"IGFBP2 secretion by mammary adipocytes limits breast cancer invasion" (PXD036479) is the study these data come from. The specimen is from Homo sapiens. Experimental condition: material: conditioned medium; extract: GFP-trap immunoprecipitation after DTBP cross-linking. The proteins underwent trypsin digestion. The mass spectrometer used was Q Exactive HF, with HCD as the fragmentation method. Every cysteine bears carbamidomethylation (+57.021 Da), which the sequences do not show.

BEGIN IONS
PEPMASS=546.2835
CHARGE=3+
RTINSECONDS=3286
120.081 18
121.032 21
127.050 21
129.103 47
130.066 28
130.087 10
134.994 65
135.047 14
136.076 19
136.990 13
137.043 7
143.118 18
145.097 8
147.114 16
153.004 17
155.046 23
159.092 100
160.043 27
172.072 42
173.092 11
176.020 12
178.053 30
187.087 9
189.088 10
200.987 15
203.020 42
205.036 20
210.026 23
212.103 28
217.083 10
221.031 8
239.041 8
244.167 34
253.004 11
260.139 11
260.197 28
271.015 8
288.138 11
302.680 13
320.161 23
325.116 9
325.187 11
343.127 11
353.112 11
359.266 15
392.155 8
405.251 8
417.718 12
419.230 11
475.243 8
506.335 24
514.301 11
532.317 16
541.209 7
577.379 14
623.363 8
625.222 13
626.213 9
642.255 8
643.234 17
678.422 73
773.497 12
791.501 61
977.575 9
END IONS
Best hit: GNSEGNTWLTAFVLK, 0.99
Elemental formula: C74H113N19O23
Monoisotopic mass: 1635.8257 Da
Explained intensity: 44%
Observed mass: 1635.829 Da
Order taken from the database: G1-N2, S3-T7
Peak labels:
m/z 159.092: imm. W
m/z 678.422: y6
m/z 791.501: y7
m/z 129.103: y1-H2O
m/z 172.072: b2
m/z 260.197: y2
m/z 506.335: y4
m/z 320.161: int TAF
m/z 155.046: b2-NH3
m/z 120.081: imm. F
m/z 643.234: b7-NH3
m/z 147.114: y1
m/z 359.266: y3
m/z 577.379: y5
m/z 773.497: y7-H2O
m/z 419.230: int TAFV
m/z 130.087: y1-NH3
m/z 977.575: y8
m/z 642.255: b7-H2O
m/z 541.209: b6-H2O